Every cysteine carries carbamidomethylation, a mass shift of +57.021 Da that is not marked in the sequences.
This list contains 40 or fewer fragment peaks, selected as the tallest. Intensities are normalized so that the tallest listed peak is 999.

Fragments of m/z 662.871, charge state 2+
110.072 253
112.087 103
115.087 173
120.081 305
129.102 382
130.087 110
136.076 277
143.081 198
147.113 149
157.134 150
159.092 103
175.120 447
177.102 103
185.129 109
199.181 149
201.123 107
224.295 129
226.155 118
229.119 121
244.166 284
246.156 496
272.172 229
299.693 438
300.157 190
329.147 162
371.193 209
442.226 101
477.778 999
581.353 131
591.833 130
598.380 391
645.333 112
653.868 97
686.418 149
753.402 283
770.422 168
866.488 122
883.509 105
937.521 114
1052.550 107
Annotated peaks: 175.120 y1 +R; 272.172 y2 +P; 598.380 y5 +LGR; 770.422 y7 +GD; 883.509 y8 +L; 477.778 y9^2 +A; 591.833 y11^2 +LD; 143.081 b2 +AA; 371.193 b4 +LD; 442.226 b5 +A; 581.353 y5-NH3; 753.402 y7-NH3; 866.488 y8-NH3; 937.521 y9-NH3; 1052.550 y10-NH3; 115.087 a2; 653.868 precursor-H2O^2; 157.134 int(AL-CO); 185.129 int(AL); 201.123 int(LD-CO); 229.119 int(LD); 300.157 int(ALD); 112.087 immonium R-NH3
Top candidate: AALDALGDLGRPR (confidence 99%)
Modifications: none | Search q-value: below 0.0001 | Protein: Bifunctional protein PyrR (pyrR, A0ABY6I273) | Residues: 120-132 | Protein's organism: Streptomyces peucetius | Order not shown by the fragments: L3-D4, G7-D8, L9-R11

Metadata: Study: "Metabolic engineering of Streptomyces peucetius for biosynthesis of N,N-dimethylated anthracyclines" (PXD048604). Material from Streptomyces peucetius subsp. caesius was analysed. enzyme=trypsin. For these measurements the instrument was Q Exactive HF and fragmentation was done by HCD.